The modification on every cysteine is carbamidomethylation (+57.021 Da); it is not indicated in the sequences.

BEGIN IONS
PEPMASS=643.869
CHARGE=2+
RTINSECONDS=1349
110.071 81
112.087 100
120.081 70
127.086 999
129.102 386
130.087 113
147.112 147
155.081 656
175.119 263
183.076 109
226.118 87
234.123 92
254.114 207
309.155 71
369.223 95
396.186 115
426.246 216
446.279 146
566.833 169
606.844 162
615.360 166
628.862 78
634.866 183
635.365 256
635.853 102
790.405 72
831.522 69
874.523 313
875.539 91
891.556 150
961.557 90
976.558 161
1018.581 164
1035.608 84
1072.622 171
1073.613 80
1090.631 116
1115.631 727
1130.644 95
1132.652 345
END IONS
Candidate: GPPGSPVIRGPPR
Estimated confidence: 99%
Chemical formula: C57H95N19O15
Share of listed intensity explained: 71%
Bonds covered: 8 of 12
Measured neutral mass: 1285.723 Da
Stretches of unproven order: P6-R9
Peak identities:
y1 175.119
y3 369.223
y4 426.246
y8 891.556
y8++ 446.279
y10 1035.608
y11 1132.652
y11++ 566.833
y12++ 615.360
b2 155.081
b4 309.155
b5 396.186
y8-NH3 874.523
y9-NH3 961.557
y10-NH3 1018.581
y11-NH3 1115.631
y12-NH3++ 606.844
b3-H2O 234.123
a2 127.086
parent-H2O++ 634.866
imm. R-NH3 112.087
parent-H2O++ M+1 635.365

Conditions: Sample conditions: run type: standard. Fragmentation mode: HCD. The sample consists of synthetic peptides.